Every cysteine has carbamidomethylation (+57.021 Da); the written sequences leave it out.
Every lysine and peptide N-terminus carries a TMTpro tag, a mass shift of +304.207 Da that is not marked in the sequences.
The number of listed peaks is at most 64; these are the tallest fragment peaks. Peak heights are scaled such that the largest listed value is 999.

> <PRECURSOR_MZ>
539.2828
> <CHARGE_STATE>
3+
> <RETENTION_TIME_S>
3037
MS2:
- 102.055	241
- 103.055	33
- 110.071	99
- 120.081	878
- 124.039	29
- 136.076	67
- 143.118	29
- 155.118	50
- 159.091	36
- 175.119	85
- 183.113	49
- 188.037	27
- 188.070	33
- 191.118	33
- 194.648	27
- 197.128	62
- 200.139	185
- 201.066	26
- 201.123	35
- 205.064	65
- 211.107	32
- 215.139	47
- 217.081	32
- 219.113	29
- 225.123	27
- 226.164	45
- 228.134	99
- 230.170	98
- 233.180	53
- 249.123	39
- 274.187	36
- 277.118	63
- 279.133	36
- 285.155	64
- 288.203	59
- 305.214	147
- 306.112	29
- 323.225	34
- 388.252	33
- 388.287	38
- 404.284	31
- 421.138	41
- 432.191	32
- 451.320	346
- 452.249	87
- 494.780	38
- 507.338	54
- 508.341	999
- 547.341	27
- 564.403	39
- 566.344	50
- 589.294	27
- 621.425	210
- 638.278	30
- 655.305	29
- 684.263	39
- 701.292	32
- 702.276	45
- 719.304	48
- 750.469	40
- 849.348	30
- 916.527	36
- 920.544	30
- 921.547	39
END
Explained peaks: 120.08 F immonium | 102.06 E immonium | 305.21 intact tag | 452.25 b1 | 175.12 y1 | 274.19 y2 | 589.29 y5
Best hit: M[Oxidation]VTVEFADEVR (0.90)
Calculated monoisotopic mass: 1614.8248 Da
Mass error: +1.1 ppm
Cleavages seen: 4 of 10
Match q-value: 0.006

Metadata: The sample was sourced from Homo sapiens. Sample conditions: strain: PC3; fraction: 7. Digestion: trypsin. Fragmentation by HCD; spectra measured on Q Exactive.